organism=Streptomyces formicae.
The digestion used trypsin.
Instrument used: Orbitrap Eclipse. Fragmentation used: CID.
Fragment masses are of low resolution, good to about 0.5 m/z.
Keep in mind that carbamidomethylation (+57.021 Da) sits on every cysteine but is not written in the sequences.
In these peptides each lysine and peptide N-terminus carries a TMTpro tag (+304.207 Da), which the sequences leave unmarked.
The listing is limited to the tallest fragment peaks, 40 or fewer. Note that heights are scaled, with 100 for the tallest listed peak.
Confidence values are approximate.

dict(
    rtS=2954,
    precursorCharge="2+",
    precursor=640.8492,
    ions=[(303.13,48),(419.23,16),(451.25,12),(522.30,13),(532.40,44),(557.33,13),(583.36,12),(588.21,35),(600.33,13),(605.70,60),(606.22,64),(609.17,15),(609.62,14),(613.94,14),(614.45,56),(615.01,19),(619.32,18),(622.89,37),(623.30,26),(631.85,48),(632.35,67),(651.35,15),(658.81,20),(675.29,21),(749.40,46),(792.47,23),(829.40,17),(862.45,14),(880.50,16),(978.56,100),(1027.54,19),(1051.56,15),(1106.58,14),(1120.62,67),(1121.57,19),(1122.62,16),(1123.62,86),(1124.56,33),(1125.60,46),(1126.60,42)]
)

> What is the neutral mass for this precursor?
First m/z − 1.00728, then × 2: 1279.684 Da.

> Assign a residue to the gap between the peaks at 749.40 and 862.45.
gap=113.05; residue=leucine or isoleucine (L/I); residue mass=113.08

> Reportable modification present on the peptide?
Nope.

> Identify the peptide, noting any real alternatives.
NLPYGEQR (0.98)

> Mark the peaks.
303.13	y2
749.40	y6
862.45	y7
419.23	b1
532.40	b2
792.47	b4
978.56	b6
1106.58	b7
631.85	precursor-H2O²⁺

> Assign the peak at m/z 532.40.
m/z 532.40 corresponds to b2, i.e. the first 2 residues (NL), charge 1+.

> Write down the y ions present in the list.
y2, y6 and y7.

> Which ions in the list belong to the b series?
b1, b2, b4, b6 and b7.

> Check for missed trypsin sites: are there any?
No missed cleavages.